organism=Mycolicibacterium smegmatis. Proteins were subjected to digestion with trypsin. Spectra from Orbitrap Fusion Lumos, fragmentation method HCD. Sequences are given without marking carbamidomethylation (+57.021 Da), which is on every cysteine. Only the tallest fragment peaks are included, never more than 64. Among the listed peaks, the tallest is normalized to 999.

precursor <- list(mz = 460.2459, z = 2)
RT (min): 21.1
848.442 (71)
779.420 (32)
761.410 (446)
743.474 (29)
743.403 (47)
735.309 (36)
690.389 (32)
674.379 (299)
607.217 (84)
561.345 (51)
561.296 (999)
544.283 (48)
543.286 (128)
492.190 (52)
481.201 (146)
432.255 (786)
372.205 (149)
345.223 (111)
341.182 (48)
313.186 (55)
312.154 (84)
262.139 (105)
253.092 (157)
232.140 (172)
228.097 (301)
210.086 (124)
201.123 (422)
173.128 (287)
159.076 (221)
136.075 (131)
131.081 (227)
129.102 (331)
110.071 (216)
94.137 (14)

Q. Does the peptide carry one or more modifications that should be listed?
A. No, there is none to report.

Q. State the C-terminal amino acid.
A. That is arginine (R).

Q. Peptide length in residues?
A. Number of residues: 9.

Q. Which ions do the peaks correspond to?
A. 561.296: y5; 432.255: y4; 761.410: y7; 201.123: int. SL; 228.097: b3-H2O; 674.379: y6; 173.128: int. SL-CO; 131.081: a2; 159.076: b2; 232.140: y2; 372.205: y7-H2O++; 543.286: y5-H2O; 345.223: y3; 848.442: y8; 341.182: b4-H2O; 743.403: y7-H2O

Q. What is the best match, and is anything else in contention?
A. ASSLESIGR
Confidence in the match: confident
Alternative assignments: none close

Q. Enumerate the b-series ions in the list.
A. b2.

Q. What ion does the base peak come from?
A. The signal at m/z 561.296 is annotated y5: the last 5 residues (ESIGR), charge 1+.

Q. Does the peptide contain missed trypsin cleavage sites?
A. Zero.

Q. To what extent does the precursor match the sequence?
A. The calculated value is m/z 460.2458, and the resulting error is +0.2 ppm.